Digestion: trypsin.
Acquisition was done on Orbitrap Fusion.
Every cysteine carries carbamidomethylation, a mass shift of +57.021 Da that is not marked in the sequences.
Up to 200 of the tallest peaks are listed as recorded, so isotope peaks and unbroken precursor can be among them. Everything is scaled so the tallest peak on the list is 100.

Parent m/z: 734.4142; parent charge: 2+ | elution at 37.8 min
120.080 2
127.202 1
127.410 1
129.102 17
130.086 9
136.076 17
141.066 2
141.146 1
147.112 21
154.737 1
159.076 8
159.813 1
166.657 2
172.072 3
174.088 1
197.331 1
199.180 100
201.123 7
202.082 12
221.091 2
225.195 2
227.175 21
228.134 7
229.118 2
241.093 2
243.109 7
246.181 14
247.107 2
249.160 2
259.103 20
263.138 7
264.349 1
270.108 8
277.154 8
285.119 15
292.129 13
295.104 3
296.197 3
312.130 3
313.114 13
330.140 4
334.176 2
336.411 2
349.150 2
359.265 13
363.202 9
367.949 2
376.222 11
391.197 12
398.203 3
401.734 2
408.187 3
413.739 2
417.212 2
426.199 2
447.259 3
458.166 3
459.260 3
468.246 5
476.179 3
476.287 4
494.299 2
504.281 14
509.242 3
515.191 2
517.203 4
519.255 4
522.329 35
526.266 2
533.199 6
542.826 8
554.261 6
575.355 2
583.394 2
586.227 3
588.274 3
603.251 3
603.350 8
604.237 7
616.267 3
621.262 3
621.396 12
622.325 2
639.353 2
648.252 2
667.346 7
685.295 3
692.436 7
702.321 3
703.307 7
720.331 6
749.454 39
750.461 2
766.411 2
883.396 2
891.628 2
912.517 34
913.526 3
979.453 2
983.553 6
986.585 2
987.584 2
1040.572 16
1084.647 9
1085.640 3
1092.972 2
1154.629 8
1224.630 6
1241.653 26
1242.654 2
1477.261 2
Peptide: LISNGAYGAVYLVK
Reliability: 99%
Runners-up: none found
Modified residues: none; Share of listed intensity explained: 68%; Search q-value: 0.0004; Neutral mass: 1466.814 Da
Fragment annotation:
m/z 147.112: y1
m/z 246.181: y2
m/z 359.265: y3
m/z 522.329: y4
m/z 621.396: y5
m/z 692.436: y6
m/z 749.454: y7
m/z 912.517: y8
m/z 983.553: y9
m/z 1040.572: y10
m/z 1154.629: y11
m/z 1241.653: y12
m/z 227.175: b2
m/z 129.102: y1-H2O
m/z 130.086: y1-NH3
m/z 1224.630: y12-NH3
m/z 296.197: b3-H2O
m/z 468.246: b5-NH3
m/z 199.180: a2
m/z 172.072: internal-NG
m/z 174.088: internal-SN-CO
m/z 201.123: internal-IS
m/z 202.082: internal-SN
m/z 221.091: internal-YG
m/z 228.134: internal-GAV
m/z 241.093: internal-SNG-H2O
m/z 243.109: internal-NGA
m/z 249.160: internal-YL-CO
m/z 259.103: internal-SNG
m/z 263.138: internal-VY
m/z 277.154: internal-YL
m/z 292.129: internal-GAY
m/z 330.140: internal-SNGA
m/z 334.176: internal-AVY
m/z 349.150: internal-GAYG
m/z 376.222: internal-VYL
m/z 391.197: internal-YGAV
m/z 447.259: internal-AVYL
m/z 136.076: imm. Y
m/z 750.461: y7 M+1
m/z 913.526: y8 M+1
m/z 1242.654: y12 M+1